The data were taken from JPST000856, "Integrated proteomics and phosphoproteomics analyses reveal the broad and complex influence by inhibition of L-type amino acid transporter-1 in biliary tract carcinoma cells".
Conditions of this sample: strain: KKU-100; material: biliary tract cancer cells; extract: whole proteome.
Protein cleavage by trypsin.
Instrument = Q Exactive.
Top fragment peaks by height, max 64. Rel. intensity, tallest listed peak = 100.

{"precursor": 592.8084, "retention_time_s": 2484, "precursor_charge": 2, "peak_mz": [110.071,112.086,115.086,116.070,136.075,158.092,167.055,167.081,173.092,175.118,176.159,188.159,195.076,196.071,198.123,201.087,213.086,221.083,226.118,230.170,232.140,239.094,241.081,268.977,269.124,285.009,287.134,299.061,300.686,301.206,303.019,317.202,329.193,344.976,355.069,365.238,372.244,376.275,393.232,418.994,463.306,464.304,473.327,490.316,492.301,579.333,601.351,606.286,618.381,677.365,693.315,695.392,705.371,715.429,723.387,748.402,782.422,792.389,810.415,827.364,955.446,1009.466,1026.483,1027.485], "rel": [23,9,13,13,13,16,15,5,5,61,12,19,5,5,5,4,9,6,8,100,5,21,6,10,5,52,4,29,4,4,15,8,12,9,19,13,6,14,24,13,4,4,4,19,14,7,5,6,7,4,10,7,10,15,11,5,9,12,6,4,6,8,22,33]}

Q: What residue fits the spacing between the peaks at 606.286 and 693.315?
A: The step is 87.029; serine (S) has residue mass 87.032 and matches it.

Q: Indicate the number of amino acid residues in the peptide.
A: Its length is 9 residues.

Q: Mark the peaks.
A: y1 +R 175.118 | y6 606.286 | y7 +S 693.315 | y8 +V 792.389 | b1 +[+229.1629]-Y 393.232 | b2 +V 492.301 | b3 +S 579.333 | b5 +GS 723.387 | b6 +S 810.415 | y1-NH3 158.092 | y2-NH3 287.134 | b5-H2O 705.371 | a1 365.238 | a2 464.304 | a5 695.392 | a6 782.422 | R-NH3 immonium 112.086 | Y immonium 136.075 | whole tag 230.170

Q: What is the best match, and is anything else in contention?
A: [+229.1629]-YVSGSSAER
Reliability: 99%

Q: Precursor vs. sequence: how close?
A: The error is -1.1 ppm relative to the theoretical m/z of 592.8091.

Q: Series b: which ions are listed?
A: b1, b2, b3, b5 and b6.